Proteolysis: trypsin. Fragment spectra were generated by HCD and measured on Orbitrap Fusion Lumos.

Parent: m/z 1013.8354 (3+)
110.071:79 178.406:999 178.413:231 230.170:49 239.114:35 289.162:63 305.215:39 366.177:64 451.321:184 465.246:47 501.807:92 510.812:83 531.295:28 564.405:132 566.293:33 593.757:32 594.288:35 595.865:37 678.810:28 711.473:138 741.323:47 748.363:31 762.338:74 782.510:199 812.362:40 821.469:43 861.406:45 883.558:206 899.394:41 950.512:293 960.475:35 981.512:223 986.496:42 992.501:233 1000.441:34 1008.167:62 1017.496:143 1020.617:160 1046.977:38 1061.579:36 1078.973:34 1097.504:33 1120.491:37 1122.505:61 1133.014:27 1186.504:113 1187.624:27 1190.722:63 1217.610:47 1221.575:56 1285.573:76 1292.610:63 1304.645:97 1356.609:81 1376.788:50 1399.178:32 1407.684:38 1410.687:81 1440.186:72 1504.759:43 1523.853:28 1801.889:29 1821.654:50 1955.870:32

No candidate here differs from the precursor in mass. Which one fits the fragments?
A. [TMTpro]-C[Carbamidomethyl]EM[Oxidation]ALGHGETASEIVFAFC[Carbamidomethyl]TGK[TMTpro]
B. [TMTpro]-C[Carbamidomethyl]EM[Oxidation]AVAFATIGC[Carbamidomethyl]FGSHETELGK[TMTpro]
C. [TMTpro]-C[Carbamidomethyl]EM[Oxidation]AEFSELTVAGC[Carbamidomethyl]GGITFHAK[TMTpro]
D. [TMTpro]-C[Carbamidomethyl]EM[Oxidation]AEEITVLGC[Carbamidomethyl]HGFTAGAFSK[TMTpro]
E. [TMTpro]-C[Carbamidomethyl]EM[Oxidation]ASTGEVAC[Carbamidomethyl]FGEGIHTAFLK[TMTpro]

It is E, [TMTpro]-C[Carbamidomethyl]EM[Oxidation]ASTGEVAC[Carbamidomethyl]FGEGIHTAFLK[TMTpro]. Ion matches (b and y): 5 for A, 5 for B, 7 for C, 5 for D and 21 for E.

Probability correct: 99%
Assigned peaks:
m/z 110.071: immonium H
m/z 305.215: intact tag
m/z 451.321: y1
m/z 465.246: b1
m/z 501.807: y6-H2O²⁺
m/z 510.812: y6²⁺
m/z 564.405: y2
m/z 566.293: a2
m/z 594.288: b2
m/z 595.865: y8²⁺
m/z 711.473: y3
m/z 741.323: b3
m/z 748.363: b4-CH4SO
m/z 782.510: y4
m/z 812.362: b4
m/z 883.558: y5
m/z 899.394: b5
m/z 992.501: parent-CH4SO³⁺
m/z 1000.441: b6
m/z 1008.167: parent-NH3³⁺
m/z 1020.617: y6
m/z 1078.973: b17²⁺
m/z 1120.491: b18-H2O²⁺
m/z 1122.505: b8-CH4SO
m/z 1186.504: b8
m/z 1190.722: y8
m/z 1221.575: b9-CH4SO
m/z 1285.573: b9
m/z 1292.610: b10-CH4SO
m/z 1356.609: b10
m/z 1376.788: y10
m/z 1523.853: y11
m/z 1955.870: b16-CH4SO